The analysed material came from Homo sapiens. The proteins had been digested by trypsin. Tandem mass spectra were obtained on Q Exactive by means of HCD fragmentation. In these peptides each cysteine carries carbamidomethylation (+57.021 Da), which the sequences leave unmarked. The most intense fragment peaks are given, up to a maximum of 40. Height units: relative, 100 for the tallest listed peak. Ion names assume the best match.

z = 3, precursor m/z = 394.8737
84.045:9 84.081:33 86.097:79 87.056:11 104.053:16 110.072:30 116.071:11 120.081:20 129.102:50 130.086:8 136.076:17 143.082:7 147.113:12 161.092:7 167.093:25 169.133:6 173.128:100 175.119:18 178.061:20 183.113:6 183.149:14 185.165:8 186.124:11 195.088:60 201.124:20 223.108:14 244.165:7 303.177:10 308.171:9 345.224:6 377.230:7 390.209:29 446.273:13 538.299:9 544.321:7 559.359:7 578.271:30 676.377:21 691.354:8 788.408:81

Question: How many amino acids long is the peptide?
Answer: The peptide has 12 residues.

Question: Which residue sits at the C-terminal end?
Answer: It is arginine (R).

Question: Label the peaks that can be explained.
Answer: y1 at 175.119; y3 at 303.177; y4 at 390.209; y6 at 578.271; y7 at 691.354; y8 at 788.408; b2 at 201.124; b2-H2O at 183.113; a2 at 173.128; int GH-CO at 167.093; int GH at 195.088; int LGH at 308.171; Imm-L/I at 86.097; Imm-M at 104.053; Imm-H at 110.072

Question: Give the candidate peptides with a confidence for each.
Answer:
1. SLGHPIGMSGAR	0.99

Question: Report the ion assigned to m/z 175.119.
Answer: The ion y1 accounts for m/z 175.119: the last residue (R), charge 1+.

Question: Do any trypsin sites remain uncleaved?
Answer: Missed sites: 0.

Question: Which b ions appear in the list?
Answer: b2.